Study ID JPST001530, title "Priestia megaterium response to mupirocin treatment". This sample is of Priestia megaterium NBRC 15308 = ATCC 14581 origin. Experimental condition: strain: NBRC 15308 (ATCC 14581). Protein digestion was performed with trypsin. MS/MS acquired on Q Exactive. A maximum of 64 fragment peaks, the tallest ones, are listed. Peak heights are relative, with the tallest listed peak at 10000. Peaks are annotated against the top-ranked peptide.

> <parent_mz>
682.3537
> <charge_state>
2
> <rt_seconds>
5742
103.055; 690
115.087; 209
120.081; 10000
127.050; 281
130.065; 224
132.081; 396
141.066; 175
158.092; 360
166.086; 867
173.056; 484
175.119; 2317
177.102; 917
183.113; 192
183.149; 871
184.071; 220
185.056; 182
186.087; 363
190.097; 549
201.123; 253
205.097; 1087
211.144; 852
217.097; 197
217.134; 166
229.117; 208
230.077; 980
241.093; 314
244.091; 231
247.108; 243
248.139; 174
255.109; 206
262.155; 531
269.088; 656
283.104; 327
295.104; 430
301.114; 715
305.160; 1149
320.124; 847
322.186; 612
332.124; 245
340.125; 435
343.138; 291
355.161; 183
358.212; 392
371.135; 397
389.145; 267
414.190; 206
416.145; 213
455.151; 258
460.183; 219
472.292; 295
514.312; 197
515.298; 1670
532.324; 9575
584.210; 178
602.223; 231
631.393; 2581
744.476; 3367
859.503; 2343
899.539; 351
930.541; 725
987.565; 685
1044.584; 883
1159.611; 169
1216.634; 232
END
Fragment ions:
  175.119 y1 +R
  322.186 y2 +F
  532.324 y4 +PI
  631.393 y5 +V
  744.476 y6 +L
  859.503 y7 +D
  930.541 y8 +A
  987.565 y9 +G
  1044.584 y10 +G
  1159.611 y11 +D
  1216.634 y12 +G
  205.097 b2 +FG
  320.124 b3 +D
  158.092 y1-NH3
  305.160 y2-NH3
  514.312 y4-H2O
  515.298 y4-NH3
  602.223 b7-H2O
  177.102 a2
  173.056 GD internal
  183.149 PI-CO internal
  186.087 GGA internal
  201.123 DL-CO internal
  211.144 PI internal
  229.117 DL internal
  230.077 GDG internal
  244.091 GAD internal
  301.114 DGGA internal
  358.212 PIF internal
  120.081 F immonium
Hits: {"FGDGGADLVPIFR": "confident"}
Monoisotopic mass: 1362.6932 Da | Precursor error: -0.3 ppm | Bonds covered: 11 of 12 | From protein: NH(3)-dependent NAD(+) synthetase (nadE, A0A0B6ANL5) | Residues: 176-188 | Observed mass: 1362.693 Da | Order not fixed by the main ion series: P10-I11